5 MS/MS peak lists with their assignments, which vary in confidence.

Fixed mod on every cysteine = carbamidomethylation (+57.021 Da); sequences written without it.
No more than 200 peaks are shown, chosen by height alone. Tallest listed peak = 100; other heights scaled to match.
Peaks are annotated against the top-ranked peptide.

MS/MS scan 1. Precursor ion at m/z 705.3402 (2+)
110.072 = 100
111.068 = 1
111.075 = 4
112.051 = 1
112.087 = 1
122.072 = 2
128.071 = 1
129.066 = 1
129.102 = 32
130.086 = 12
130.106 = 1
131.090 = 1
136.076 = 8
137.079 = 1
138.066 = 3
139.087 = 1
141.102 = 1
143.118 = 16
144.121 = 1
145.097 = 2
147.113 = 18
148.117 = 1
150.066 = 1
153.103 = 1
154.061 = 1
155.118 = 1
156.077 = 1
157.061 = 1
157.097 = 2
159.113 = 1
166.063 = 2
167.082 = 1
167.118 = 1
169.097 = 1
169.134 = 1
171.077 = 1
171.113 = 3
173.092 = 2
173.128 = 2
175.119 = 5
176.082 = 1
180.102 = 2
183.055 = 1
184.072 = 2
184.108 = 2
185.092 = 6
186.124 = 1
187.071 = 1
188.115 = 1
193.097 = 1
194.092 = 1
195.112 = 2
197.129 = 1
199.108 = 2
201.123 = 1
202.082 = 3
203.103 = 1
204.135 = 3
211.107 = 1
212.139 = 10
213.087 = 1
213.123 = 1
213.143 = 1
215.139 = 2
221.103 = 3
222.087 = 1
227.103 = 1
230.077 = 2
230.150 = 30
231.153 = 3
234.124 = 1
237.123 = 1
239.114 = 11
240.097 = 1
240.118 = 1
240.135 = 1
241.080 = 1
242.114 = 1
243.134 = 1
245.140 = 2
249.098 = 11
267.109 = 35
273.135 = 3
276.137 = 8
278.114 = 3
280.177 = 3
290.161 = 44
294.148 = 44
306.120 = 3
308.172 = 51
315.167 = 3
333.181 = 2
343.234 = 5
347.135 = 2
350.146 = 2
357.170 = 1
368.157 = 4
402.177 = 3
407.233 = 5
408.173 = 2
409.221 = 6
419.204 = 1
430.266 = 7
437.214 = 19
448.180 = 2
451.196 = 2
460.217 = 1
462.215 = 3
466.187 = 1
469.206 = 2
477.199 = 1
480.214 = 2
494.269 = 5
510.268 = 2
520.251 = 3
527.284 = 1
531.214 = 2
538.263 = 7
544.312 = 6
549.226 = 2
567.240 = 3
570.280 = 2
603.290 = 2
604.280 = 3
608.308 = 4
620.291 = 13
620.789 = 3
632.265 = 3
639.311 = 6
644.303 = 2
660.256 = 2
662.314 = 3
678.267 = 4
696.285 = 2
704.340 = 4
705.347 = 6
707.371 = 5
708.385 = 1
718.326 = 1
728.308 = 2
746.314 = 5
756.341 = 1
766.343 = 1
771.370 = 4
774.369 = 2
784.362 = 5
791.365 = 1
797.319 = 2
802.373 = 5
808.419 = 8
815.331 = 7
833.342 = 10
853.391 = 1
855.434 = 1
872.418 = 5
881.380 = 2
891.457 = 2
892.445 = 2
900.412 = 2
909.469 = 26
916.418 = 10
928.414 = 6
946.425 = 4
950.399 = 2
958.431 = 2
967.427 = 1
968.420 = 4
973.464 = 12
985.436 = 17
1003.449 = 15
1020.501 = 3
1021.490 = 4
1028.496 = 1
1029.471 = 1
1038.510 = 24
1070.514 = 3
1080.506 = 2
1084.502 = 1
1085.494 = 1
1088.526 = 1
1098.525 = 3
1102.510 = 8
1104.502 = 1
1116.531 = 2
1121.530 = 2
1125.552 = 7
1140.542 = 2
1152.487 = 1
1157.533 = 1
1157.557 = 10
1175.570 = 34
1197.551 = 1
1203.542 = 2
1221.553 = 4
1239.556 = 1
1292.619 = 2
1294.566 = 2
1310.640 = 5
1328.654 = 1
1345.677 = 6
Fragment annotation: 147.113 -> y1 +K | 294.148 -> y2 +M[+15.9949] | 407.233 -> y3 +L | 494.269 -> y4 +S | 916.418 -> b8 | 1003.449 -> b9 +S | 1116.531 -> b10 +L | 129.102 -> y1-18 | 130.086 -> y1-17 | 230.150 -> y2-64 | 276.137 -> y2-18 | 343.234 -> y3-64 | 430.266 -> y4-64 | 784.362 -> b7-17 | 985.436 -> b9-18 | 1098.525 -> b10-18 | 130.106 -> y1-18 iso1 | 131.090 -> y1-17 iso1 | 148.117 -> y1 iso1 | 231.153 -> y2-64 iso1
Suggested sequence: KPAKCESDSLM[+15.9949]K [moderate, 65%]; something else [very low, 35%]

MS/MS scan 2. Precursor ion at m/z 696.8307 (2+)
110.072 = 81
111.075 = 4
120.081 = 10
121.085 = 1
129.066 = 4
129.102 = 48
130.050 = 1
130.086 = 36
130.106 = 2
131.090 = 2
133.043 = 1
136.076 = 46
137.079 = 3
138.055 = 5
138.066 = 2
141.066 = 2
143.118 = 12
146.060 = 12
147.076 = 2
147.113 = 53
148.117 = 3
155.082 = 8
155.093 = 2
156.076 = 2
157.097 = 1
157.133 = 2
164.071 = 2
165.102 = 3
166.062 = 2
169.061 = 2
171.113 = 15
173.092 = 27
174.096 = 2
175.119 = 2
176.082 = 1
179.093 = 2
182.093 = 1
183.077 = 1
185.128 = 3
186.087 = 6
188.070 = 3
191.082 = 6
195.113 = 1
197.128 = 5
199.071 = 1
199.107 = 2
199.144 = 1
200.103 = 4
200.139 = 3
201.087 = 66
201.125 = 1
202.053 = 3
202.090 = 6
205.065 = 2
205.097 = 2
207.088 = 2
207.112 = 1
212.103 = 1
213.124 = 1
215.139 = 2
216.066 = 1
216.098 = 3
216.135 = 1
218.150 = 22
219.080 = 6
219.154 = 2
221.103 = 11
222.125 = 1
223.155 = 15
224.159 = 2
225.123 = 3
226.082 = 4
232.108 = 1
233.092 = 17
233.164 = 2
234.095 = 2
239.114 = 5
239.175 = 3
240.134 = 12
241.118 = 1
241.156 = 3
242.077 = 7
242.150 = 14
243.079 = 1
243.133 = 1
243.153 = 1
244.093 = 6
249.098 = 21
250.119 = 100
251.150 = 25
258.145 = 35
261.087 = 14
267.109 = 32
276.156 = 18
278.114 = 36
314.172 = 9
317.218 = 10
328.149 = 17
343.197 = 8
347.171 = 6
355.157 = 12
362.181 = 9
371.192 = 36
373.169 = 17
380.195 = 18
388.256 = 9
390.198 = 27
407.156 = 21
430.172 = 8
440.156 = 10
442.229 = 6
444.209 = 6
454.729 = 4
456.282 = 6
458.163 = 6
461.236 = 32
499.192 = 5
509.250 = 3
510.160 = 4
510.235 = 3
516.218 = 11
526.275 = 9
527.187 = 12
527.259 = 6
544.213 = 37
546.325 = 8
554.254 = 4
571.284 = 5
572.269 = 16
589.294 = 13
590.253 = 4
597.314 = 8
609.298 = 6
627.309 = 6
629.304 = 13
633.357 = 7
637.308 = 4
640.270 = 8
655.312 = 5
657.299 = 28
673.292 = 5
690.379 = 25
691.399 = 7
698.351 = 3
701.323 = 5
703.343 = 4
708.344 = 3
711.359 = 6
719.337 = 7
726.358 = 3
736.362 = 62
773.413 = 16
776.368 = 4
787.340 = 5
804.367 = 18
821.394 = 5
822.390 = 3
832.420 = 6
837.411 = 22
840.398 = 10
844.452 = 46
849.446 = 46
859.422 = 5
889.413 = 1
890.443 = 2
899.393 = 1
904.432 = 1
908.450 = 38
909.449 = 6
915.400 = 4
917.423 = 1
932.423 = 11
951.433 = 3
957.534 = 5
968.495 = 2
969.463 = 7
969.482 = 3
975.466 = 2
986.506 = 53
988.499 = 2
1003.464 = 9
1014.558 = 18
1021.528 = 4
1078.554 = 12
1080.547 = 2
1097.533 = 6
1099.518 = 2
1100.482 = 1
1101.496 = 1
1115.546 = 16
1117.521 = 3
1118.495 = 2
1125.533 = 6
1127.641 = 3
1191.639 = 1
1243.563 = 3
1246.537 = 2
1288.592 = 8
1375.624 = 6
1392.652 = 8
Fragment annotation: 147.113 -> y1 +K | 276.156 -> y2 +E | 390.198 -> y3 +N | 461.236 -> y4 +A | 589.294 -> y5 +Q | 736.362 -> y6 +F | 849.446 -> y7 +L | 986.506 -> y8 +H | 1115.546 -> y9 +E | 278.114 -> b2 +NY | 407.156 -> b3 +E | 544.213 -> b4 +H | 657.299 -> b5 +L | 804.367 -> b6 +F | 932.423 -> b7 +Q | 1003.464 -> b8 +A | 1246.537 -> b10 +NE | 129.102 -> y1-18 | 130.086 -> y1-17 | 258.145 -> y2-18 | 373.169 -> y3-17 | 444.209 -> y4-17 | 571.284 -> y5-18 | 572.269 -> y5-17 | 719.337 -> y6-17 | 832.420 -> y7-17 | 968.495 -> y8-18 | 969.482 -> y8-17 | 1097.533 -> y9-18 | 261.087 -> b2-17 | 527.187 -> b4-17 | 640.270 -> b5-17 | 787.340 -> b6-17 | 915.400 -> b7-17 | 1100.482 -> b9-17 | 250.119 -> a2 | 516.218 -> a4 | 629.304 -> a5 | 776.368 -> a6 | 904.432 -> a7 | 975.466 -> a8 | 1392.652 -> precursor | 186.087 -> int. AN | 200.103 -> int. QA | 216.098 -> int. NE-28 | 223.155 -> int. HL-28 | 226.082 -> int. NE-18 | 239.114 -> int. EH-28 | 244.093 -> int. NE | 249.098 -> int. EH-18 | 251.150 -> int. HL | 267.109 -> int. EH | 347.171 -> int. FQA | 362.181 -> int. EHL-18 | 380.195 -> int. EHL | 430.172 -> int. YEH | 526.275 -> int. HLFQ | 527.259 -> int. EHLF | 110.072 -> imm. H | 120.081 -> imm. F | 136.076 -> imm. Y | 111.075 -> imm. H iso1 | 121.085 -> imm. F iso1 | 130.106 -> y1-18 iso1 | 131.090 -> y1-17 iso1 | 137.079 -> imm. Y iso1 | 148.117 -> y1 iso1 | 224.159 -> int. HL-28 iso1
Suggested sequence: NYEHLFQANEK [very high, 99%]
Error: -0.1 ppm
Backbone bonds with an ion: 9 of 10
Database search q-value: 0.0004

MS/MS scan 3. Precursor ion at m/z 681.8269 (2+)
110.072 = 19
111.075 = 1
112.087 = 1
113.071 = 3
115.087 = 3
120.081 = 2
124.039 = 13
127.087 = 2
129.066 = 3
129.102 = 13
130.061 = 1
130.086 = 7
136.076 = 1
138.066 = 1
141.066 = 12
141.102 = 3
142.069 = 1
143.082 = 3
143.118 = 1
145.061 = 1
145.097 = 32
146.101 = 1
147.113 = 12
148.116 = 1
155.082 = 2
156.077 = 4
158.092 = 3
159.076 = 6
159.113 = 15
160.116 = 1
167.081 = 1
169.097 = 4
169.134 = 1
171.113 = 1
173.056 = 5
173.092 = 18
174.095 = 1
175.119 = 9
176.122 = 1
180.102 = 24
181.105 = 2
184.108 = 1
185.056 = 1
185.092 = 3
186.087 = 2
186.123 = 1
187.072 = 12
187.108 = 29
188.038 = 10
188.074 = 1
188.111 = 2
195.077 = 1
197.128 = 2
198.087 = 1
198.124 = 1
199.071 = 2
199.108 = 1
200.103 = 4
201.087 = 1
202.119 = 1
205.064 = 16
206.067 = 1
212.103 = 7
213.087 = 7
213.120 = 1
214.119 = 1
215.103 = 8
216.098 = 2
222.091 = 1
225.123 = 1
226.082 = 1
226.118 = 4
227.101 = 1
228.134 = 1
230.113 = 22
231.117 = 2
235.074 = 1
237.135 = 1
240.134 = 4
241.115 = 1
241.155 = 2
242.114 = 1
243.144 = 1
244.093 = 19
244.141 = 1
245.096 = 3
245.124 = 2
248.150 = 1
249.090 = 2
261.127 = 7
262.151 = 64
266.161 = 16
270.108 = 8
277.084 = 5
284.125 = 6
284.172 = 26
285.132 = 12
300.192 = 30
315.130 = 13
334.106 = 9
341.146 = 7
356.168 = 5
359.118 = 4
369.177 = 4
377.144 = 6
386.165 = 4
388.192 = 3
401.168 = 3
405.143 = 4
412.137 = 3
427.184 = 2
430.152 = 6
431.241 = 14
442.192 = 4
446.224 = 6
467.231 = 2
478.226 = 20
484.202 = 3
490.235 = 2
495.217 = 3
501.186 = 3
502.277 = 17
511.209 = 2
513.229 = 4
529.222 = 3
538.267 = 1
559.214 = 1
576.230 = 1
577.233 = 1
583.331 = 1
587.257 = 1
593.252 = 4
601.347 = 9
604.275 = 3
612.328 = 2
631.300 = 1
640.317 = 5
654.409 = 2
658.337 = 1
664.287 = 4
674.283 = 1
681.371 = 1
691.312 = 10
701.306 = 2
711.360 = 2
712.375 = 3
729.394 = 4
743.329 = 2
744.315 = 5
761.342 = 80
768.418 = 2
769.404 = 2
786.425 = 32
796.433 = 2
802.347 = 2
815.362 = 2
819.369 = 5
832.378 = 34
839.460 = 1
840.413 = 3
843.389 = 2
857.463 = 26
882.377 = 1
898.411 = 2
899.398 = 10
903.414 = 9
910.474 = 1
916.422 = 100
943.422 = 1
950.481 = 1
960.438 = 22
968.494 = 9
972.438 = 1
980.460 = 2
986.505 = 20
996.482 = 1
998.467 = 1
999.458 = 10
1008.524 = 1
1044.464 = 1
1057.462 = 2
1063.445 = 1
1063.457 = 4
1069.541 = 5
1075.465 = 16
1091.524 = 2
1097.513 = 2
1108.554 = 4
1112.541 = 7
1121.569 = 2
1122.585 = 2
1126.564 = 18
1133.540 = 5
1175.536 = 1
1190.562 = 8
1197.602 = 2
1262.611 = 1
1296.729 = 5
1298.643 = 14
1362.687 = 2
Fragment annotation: 147.113 -> y1 +K | 284.172 -> y2 +H | 431.241 -> y3 +F | 502.277 -> y4 +A | 601.347 -> y5 +V | 786.425 -> y7 +GQ | 857.463 -> y8 +A | 986.505 -> y9 +E | 1133.540 -> y10 +M[+15.9949] | 1190.562 -> y11 +G | 631.300 -> y12^2+ +A | 173.092 -> b2 +TA | 230.113 -> b3 +G | 577.233 -> b6 +M[+15.9949]EA | 129.102 -> y1-18 | 130.086 -> y1-17 | 266.161 -> y2-18 | 712.375 -> y6-17 | 769.404 -> y7-17 | 968.494 -> y9-18 | 1069.541 -> y10-64 | 1126.564 -> y11-64 | 1197.602 -> y12-64 | 155.082 -> b2-18 | 212.103 -> b3-18 | 442.192 -> b5-64 | 513.229 -> b6-64 | 559.214 -> b6-18 | 145.097 -> a2 | 202.119 -> a3 | 334.106 -> int. GM[+15.9949]E | 386.165 -> int. EAGQ | 405.143 -> int. AGM[+15.9949]E | 110.072 -> imm. H | 120.081 -> imm. F | 111.075 -> imm. H iso1 | 146.101 -> a2 iso1 | 148.116 -> y1 iso1 | 174.095 -> b2 iso1 | 231.117 -> b3 iso1
Suggested sequence: TAGM[+15.9949]EAGQVAFHK [very high, 99%]
Error: -0.4 ppm
Backbone bonds with an ion: 11 of 12
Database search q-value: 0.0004

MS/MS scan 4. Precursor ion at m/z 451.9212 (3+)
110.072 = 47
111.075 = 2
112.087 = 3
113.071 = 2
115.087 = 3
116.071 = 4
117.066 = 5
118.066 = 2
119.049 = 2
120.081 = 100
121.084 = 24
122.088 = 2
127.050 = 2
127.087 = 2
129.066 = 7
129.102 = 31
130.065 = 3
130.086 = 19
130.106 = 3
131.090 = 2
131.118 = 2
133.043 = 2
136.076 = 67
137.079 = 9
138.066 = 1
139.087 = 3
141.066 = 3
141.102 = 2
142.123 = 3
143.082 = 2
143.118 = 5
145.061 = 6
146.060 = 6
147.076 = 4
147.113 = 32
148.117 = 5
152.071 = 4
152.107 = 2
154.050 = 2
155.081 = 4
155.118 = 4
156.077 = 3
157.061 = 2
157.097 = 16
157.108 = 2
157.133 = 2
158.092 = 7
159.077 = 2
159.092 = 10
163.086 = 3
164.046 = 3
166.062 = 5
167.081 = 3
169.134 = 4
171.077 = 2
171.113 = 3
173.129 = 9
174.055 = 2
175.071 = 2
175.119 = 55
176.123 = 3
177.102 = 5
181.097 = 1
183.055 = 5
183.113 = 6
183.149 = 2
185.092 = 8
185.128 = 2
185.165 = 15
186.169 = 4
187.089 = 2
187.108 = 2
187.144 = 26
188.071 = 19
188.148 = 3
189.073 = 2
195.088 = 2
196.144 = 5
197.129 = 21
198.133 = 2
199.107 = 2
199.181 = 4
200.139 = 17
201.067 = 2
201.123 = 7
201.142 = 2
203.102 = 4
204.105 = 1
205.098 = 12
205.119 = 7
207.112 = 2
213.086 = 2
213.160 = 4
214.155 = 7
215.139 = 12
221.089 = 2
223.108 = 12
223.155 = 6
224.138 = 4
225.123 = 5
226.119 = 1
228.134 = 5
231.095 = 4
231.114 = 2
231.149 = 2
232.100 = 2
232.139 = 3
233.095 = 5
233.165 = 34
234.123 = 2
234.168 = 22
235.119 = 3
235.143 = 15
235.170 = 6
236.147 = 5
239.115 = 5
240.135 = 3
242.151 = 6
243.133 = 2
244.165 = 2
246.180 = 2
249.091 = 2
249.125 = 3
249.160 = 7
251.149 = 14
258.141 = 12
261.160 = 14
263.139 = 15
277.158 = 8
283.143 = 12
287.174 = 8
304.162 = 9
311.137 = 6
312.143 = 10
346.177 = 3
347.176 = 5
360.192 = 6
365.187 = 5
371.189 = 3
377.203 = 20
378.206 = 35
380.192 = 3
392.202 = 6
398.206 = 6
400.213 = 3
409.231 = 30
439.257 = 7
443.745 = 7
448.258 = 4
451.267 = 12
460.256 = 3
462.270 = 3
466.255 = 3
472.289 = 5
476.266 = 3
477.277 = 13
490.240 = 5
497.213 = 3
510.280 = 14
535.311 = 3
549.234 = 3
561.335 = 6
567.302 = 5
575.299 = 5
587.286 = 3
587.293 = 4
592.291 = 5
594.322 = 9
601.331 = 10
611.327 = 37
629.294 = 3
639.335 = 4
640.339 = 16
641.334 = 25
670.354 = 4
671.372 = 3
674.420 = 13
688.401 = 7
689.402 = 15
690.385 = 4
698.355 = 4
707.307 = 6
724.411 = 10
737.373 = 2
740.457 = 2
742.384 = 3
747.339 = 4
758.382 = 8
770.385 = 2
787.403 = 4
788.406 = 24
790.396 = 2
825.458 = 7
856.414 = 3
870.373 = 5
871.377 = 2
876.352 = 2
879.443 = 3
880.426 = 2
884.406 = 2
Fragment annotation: 175.119 -> y1 +R | 409.231 -> y3 +PH | 205.119 -> y3^2+ | 510.280 -> y4 +T | 611.327 -> y5 +T | 724.411 -> y6 +L | 825.458 -> y7 +T | 242.151 -> b2 +QL | 157.108 -> y1-18 | 158.092 -> y1-17 | 392.202 -> y3-17 | 224.138 -> b2-18 | 225.123 -> b2-17 | 398.206 -> b4-18 | 214.155 -> a2 | 110.072 -> imm. H | 112.087 -> imm. R-17 | 111.075 -> imm. H iso1 | 176.123 -> y1 iso1
Suggested sequence: QLSSLTLTTPHR [very high, 99%]
Error: +0.4 ppm
Backbone bonds with an ion: 7 of 11
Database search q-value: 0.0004

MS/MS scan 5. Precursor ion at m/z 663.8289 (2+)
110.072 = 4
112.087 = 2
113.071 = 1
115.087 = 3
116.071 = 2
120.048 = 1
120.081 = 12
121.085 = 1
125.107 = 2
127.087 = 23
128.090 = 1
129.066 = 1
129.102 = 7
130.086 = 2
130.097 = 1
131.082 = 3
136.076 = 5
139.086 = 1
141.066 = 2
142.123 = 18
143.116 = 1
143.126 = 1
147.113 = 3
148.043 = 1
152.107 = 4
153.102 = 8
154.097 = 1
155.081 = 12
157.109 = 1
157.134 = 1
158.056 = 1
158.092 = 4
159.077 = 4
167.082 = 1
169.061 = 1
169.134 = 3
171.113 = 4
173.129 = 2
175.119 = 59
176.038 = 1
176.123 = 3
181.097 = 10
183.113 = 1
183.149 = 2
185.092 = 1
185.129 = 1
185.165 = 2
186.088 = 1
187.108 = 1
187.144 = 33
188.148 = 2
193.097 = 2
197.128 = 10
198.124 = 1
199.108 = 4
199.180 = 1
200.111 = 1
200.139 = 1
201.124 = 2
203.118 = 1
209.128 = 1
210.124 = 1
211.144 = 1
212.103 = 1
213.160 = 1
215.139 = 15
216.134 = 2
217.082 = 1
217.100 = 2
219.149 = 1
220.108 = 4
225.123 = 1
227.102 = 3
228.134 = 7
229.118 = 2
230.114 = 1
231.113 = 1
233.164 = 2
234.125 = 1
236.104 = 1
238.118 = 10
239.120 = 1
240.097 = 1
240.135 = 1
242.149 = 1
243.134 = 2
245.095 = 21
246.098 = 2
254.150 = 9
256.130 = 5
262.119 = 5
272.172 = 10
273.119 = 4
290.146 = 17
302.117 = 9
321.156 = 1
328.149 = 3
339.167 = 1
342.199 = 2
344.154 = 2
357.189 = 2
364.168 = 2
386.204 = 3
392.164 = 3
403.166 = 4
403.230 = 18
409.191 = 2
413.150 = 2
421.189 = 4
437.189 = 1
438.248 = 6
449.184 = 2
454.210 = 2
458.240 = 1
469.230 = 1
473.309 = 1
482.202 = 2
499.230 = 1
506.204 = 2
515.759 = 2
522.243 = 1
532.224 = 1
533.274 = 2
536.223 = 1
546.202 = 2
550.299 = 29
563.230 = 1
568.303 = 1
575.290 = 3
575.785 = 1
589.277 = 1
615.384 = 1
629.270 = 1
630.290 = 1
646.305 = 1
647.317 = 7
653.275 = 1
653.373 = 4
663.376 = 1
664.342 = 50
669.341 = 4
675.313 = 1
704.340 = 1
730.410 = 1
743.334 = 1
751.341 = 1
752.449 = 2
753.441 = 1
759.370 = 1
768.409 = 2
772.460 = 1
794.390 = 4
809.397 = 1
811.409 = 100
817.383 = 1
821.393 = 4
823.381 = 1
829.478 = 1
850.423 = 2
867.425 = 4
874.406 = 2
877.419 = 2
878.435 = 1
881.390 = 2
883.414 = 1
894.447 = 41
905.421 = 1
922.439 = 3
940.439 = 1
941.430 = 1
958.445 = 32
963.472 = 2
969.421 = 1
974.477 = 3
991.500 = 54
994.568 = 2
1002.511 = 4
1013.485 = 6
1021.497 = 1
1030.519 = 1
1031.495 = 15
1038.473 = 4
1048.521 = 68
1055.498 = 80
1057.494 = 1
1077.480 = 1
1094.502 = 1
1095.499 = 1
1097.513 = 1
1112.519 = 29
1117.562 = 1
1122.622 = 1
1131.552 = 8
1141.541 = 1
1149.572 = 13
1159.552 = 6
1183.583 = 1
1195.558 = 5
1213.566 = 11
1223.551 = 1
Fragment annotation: 175.119 -> y1 +R | 290.146 -> y2 +D | 403.230 -> y3 +L | 550.299 -> y4 +F | 811.409 -> y6 +FN | 958.445 -> y7 +M[+15.9949] | 1055.498 -> y8 +P | 1112.519 -> y9 +G | 1213.566 -> y10 +T | 215.139 -> b2 +IT | 157.109 -> y1-18 | 158.092 -> y1-17 | 273.119 -> y2-17 | 386.204 -> y3-17 | 533.274 -> y4-17 | 647.317 -> y5-17 | 794.390 -> y6-17 | 894.447 -> y7-64 | 940.439 -> y7-18 | 991.500 -> y8-64 | 1038.473 -> y8-17 | 1048.521 -> y9-64 | 1094.502 -> y9-18 | 1149.572 -> y10-64 | 1195.558 -> y10-18 | 197.128 -> b2-18 | 254.150 -> b3-18 | 187.144 -> a2 | 127.087 -> int. GP-28 | 131.082 -> int. TG-28 | 141.066 -> int. TG-18 | 155.081 -> int. GP | 159.077 -> int. TG | 201.124 -> int. LD-28 | 217.100 -> int. PM[+15.9949]-28 | 229.118 -> int. LD | 234.125 -> int. FN-28 | 238.118 -> int. TGP-18 | 245.095 -> int. PM[+15.9949] | 256.130 -> int. TGP | 262.119 -> int. FN | 302.117 -> int. GPM[+15.9949] | 392.164 -> int. PM[+15.9949]F | 403.166 -> int. TGPM[+15.9949] | 449.184 -> int. GPM[+15.9949]F | 506.204 -> int. PM[+15.9949]FN | 653.275 -> int. PM[+15.9949]FNF | 112.087 -> imm. R-17 | 120.081 -> imm. F | 121.085 -> imm. F iso1 | 128.090 -> int. GP-28 iso1 | 176.123 -> y1 iso1 | 188.148 -> a2 iso1 | 239.120 -> int. TGP-18 iso1 | 246.098 -> int. PM[+15.9949] iso1 | 1095.499 -> y9-18 iso1
Suggested sequence: ITGPM[+15.9949]FNFLDR [very high, 99%]
Error: -0.4 ppm
Backbone bonds with an ion: 9 of 10
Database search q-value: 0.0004

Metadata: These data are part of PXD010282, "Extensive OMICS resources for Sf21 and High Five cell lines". Species listed for the study: Spodoptera frugiperda and Trichoplusia ni. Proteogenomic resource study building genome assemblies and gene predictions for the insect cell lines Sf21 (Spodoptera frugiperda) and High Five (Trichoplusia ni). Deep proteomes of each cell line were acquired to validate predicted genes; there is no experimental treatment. Proteins were proteolysed with trypsin. Charge deconvolution was applied to those fragments whose charge was readable.